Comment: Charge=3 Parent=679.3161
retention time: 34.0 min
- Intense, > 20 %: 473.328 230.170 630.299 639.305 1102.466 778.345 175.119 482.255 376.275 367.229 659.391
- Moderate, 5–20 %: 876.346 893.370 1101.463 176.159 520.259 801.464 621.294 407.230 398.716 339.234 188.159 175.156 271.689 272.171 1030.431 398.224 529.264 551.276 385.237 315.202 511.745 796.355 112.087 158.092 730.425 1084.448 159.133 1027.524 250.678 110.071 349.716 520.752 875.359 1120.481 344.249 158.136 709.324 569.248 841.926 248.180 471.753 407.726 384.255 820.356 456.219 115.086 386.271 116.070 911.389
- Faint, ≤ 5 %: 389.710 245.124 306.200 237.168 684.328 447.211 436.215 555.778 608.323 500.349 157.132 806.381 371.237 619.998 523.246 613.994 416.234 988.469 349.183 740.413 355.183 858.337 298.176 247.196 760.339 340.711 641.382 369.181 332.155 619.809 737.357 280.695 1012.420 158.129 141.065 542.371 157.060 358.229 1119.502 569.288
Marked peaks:
ion	m/z
y1 +K(+229.16)	376.275
y2 +P	473.328
y2^2	237.168
y4 +GE	659.391
y5 +A	730.425
y6 +A	801.464
b1 +(+229.16)-R	386.271
b2 +R	542.371
b2^2	271.689
y4-H2O	641.382
y8-H2O	1027.524
b3-H3PO4^2	306.200
b5-H3PO4^2	447.211
b7-H3PO4^2	569.248
immonium R-NH3	112.087
cleaved tag	230.170
Leading candidate: (+229.16)-RRS(+79.97)S(+79.97)DEDAAGEPK(+229.16)
Confidence: confident
Formula: C71[13C]8H134N22[15N]2O34P2 | Error: +4.2 ppm | Cleavages seen: 7 of 12 | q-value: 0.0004 | Taxon: Homo sapiens

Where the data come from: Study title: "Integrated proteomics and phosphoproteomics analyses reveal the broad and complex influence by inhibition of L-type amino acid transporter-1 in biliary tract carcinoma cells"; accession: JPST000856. Sample from Homo sapiens. The sample: strain: KKU-100; material: biliary tract cancer cells; extract: IMAC phosphopeptide enrichment. The digest was prepared with trypsin. The spectra were recorded on Q Exactive.